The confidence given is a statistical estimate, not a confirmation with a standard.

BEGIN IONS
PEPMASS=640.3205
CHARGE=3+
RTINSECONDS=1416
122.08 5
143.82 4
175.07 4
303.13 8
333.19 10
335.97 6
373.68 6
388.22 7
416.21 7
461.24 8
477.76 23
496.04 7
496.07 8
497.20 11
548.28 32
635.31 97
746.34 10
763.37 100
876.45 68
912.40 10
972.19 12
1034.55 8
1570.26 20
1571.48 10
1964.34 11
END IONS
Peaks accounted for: b2+ 175.07 | b4+ 303.13 | y3+ 333.19 | a5+ 388.22 | b5+ 416.21 | y4+ 461.24 | y5+ 548.28 | y6+ 635.31 | y7-NH3+ 746.34 | y7+ 763.37 | y8+ 876.45 | b10-H2O+ 912.40
Proposed peptide: SSAGINPDSTLLQSSQGTR
Est. probability: 0.99
Other possibilities: none
Mods: none; Formula: C77H131N25O32; Calculated monoisotopic mass: 1917.9392 Da; Bonds covered: 9 of 18; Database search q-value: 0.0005; Protein: Uncharacterized protein (SS50377_13529, V6LPB1); Residues: 1135-1153; Stretches of unproven order: A3-G4, N6-L11, G17-R19

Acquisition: This one is from Spironucleus salmonicida. The sample: extract: native anti-HA co-immunoprecipitation eluate. The peptides come from proteins digested with trypsin. Acquisition was done on Orbitrap Fusion Lumos.